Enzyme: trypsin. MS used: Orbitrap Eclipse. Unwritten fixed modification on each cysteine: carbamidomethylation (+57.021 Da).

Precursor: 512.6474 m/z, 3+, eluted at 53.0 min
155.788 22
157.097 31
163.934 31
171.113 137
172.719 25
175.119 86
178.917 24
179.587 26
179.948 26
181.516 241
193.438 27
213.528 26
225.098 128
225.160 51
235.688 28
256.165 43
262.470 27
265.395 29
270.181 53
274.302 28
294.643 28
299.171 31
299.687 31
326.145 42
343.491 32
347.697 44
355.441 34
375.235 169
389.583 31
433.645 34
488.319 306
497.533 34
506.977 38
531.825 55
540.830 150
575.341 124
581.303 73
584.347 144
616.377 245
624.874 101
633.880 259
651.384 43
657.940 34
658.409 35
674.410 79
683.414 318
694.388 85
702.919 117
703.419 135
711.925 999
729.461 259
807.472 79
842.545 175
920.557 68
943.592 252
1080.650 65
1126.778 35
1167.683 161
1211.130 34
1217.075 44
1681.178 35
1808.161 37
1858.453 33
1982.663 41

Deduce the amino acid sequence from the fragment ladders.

The neutral mass is 1534.920 Da for the 3+ precursor at m/z 512.6474.

y series (read from the C-terminus; start 19.018, water plus a proton):
y1 175.119: +156.101 = R
y3 375.235: +200.116 = a gap that fits L/I + S, or T + V (order open)
y4 488.319: +113.084 = L/I
y5 616.377: +128.058 = Q
y6 729.461: +113.084 = L/I
y7 842.545: +113.084 = L/I
y8 943.592: +101.047 = T
y9 1080.650: +137.058 = H
y10 1167.683: +87.033 = S
From the final y ion to the whole peptide (MH+): 368.24 = unidentified residues

From the N-terminus, the b series, with one proton (1.007) as its origin:
b2 171.113: +170.106 = a gap that fits A + V, or G + L/I (order open)
b3 270.181: +99.068 = V
b 694.388: +424.207 = unidentified residues
b 807.472: +113.084 = L/I
b 920.557: +113.085 = L/I

Between the cleavages of b 270.181 and y 1167.683, by the precursor mass: 99.07 = V

These steps get as far as [170.106]VVSHTLLQL[200.116]R, leaving the gaps open. L = Leu or Ile.

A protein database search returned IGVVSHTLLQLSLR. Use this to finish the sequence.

IG accounts for the 170.106 gap (calc. 170.106).
SL accounts for the 200.116 gap (calc. 200.116).
The peptide's calculated mass is 1534.920 Da.

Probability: 99%
Peak annotations: 157.097 [internal-GV] | 171.113 [b2] | 175.119 [y1] | 225.098 [internal-SH] | 256.165 [internal-GVV] | 270.181 [b3] | 299.687 [y5-H2O^2+] | 326.145 [internal-SHT] | 347.697 [b7^2+] | 375.235 [y3] | 488.319 [y4] | 506.977 [p-NH3^3+] | 531.825 [y9-H2O^2+] | 540.830 [y9^2+] | 584.347 [y10^2+] | 616.377 [y5] | 624.874 [b12^2+] | 633.880 [y11^2+] | 674.410 [y12-H2O^2+] | 683.414 [y12^2+] | 694.388 [b7] | 702.919 [y13-H2O^2+] | 703.419 [y13-H2O^2+ isotope] | 711.925 [y13^2+] | 729.461 [y6] | 807.472 [b8] | 842.545 [y7] | 920.557 [b9] | 943.592 [y8] | 1080.650 [y9] | 1167.683 [y10]